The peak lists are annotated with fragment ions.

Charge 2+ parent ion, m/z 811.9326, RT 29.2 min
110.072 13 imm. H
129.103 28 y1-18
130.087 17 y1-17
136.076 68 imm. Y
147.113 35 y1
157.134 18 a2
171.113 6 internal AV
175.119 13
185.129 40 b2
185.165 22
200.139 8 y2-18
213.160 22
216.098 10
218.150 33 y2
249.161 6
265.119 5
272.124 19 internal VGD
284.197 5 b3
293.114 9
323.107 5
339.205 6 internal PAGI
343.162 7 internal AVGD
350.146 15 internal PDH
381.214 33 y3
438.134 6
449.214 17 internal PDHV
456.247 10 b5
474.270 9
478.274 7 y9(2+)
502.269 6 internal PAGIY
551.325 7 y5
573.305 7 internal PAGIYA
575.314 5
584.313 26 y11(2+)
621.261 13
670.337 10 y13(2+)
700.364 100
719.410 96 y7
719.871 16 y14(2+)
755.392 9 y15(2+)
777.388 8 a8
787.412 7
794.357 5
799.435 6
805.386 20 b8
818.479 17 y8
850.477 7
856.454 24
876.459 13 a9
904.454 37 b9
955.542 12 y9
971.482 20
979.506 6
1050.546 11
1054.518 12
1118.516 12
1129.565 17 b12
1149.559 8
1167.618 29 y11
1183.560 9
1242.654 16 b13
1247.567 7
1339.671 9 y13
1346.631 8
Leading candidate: LAVGDPDHVPAGIYAK (secure, 99%)
Calculated monoisotopic mass: 1621.8464 Da
Intensity explained: 67%
Bond coverage: 12 of 15
Further peaks fit a co-eluting peptide: VLYEM(ox)DGVPEEVAR, charge 2, m/z 811.89; its peaks: 175.119 [y1]; 213.160 [b2]; 474.270 [y4]; 700.364 [y6]; 799.435 [y7]; 856.454 [y8]; 971.482 [y9]; 1118.516 [y10]; 1247.567 [y11]

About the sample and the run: Digest: trypsin. The peptides were measured on Q Exactive.